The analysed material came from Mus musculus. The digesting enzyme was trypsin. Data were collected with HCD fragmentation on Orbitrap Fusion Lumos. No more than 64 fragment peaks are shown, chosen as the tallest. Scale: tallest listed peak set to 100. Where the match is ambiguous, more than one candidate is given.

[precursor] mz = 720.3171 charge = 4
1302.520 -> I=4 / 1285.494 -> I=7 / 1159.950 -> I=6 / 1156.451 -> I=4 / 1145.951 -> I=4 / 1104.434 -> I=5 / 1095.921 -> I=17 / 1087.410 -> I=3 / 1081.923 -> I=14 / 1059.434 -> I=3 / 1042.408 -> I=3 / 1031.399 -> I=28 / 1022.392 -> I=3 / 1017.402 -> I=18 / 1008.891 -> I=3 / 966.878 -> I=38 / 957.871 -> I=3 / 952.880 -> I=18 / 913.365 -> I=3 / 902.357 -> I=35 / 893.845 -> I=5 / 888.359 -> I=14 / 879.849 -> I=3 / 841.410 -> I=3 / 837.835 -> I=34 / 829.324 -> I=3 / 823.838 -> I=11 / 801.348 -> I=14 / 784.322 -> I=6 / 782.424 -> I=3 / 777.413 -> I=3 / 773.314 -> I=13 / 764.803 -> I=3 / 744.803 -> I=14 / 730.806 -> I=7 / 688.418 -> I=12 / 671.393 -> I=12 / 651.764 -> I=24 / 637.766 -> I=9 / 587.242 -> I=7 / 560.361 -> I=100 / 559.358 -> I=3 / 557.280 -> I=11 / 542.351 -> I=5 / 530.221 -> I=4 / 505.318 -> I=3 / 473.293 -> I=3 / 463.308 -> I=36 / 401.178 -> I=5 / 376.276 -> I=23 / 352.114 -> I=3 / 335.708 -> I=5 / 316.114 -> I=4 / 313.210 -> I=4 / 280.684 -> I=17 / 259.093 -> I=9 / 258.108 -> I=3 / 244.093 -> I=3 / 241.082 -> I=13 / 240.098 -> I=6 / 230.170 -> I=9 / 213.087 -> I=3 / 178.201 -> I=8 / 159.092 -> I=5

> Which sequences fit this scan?
RREDEDEENEWGEEEEEQPSK[+229.1629] - 0.99

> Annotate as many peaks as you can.
560.361 -> y3 | 966.878 -> b15(2+) | 463.308 -> y2 | 902.357 -> b14(2+) | 837.835 -> b13(2+) | 1031.399 -> b16(2+) | 651.764 -> b10(2+) | 376.276 -> y1 | 280.684 -> y3(2+) | 1095.921 -> b17(2+) | 744.803 -> b11(2+) | 801.348 -> b6 | 773.314 -> b12(2+) | 241.082 -> int. EE-H2O | 688.418 -> y4 | 671.393 -> y4-NH3 | 557.280 -> b4 | 230.170 -> intact tag | 259.093 -> int. EE | 1285.494 -> b10-NH3 | 587.242 -> b9(2+) | 1159.950 -> b18(2+) | 784.322 -> b6-NH3 | 240.098 -> int. EQ-H2O | 159.092 -> immonium W | 335.708 -> y4-H2O(2+) | 893.845 -> b14-NH3(2+) | 401.178 -> b6(2+) | 542.351 -> y3-H2O | 530.221 -> b8(2+) | 1302.520 -> b10 | 313.210 -> b2 | 1156.451 -> b9-NH3 | 316.114 -> int. GEE | 1022.392 -> b16-H2O(2+) | 829.324 -> b13-NH3(2+) | 258.108 -> int. EQ | 957.871 -> b15-H2O(2+) | 244.093 -> int. EN | 1059.434 -> b8 | 1087.410 -> b17-NH3(2+) | 764.803 -> b12-NH3(2+) | 1042.408 -> b8-NH3 | 913.365 -> b7-NH3

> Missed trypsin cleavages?
2 skipped, after R1 and R2.

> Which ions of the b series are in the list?
b2, b4, b6, b8, b9, b10, b11, b12, b13, b14, b15, b16, b17 and b18.